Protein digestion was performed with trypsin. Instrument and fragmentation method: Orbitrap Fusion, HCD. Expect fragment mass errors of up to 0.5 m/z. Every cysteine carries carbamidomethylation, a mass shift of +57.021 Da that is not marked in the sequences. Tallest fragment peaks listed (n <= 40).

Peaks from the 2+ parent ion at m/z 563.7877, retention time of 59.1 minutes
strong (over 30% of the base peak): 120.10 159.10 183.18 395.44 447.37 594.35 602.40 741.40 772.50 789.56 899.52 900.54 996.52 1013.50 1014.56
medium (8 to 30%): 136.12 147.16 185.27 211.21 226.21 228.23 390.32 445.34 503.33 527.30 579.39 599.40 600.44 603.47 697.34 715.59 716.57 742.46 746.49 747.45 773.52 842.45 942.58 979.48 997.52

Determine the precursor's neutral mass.
Using (m/z − 1.00728) × 2, the mass is 1125.561 Da.

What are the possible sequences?
1. INGTFFGGWK (prob. 99%)

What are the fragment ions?
147.16: y1; 390.32: y3; 447.37: y4; 594.35: y5; 741.40: y6; 842.45: y7; 899.52: y8; 1013.50: y9; 228.23: b2; 996.52: y9-NH3; 211.21: b2-NH3; 120.10: imm. F; 159.10: imm. W; 742.46: y6 isotope; 900.54: y8 isotope; 997.52: y9-NH3 isotope; 1014.56: y9 isotope